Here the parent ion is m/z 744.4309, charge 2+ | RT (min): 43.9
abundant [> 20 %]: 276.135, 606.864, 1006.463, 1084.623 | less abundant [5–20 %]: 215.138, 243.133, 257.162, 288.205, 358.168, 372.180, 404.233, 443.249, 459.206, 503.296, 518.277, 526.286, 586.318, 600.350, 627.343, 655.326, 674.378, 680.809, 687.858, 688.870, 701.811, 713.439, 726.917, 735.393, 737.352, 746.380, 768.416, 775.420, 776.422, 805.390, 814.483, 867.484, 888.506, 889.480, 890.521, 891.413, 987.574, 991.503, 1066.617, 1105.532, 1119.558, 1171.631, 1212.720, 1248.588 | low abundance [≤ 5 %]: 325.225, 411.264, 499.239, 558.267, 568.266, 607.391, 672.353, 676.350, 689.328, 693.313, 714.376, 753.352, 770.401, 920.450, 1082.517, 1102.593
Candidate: FQKPVITDELVAK
Estimated probability: 0.99
Chemical formula: C69H114N16O20 | Theoretical neutral mass: 1486.8395 Da | Residues the ladder does not order: F1-Q2, D8-L10, V11-K13
Peak labels:
- 674.378: y6
- 775.420: y7
- 888.506: y8
- 987.574: y9
- 1084.623: y10
- 1212.720: y11
- 606.864: y11^2
- 276.135: b2
- 404.233: b3
- 600.350: b5
- 713.439: b6
- 814.483: b7
- 1171.631: b10
- 586.318: b10^2
- 1066.617: y10-H2O
- 627.343: b11-NH3^2
- 215.138: internal-IT
- 243.133: internal-EL
- 257.162: internal-QK
- 325.225: internal-KPV
- 411.264: internal-PVIT
- 459.206: internal-ITDE
- 526.286: internal-PVITD
- 655.326: internal-PVITDE

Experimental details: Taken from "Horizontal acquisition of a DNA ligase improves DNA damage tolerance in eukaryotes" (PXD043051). Sampled organism(s): Adineta vaga. Sample conditions: material: whole animal soluble protein extract. Cleavage enzyme: trypsin. Spectrometer: timsTOF Pro.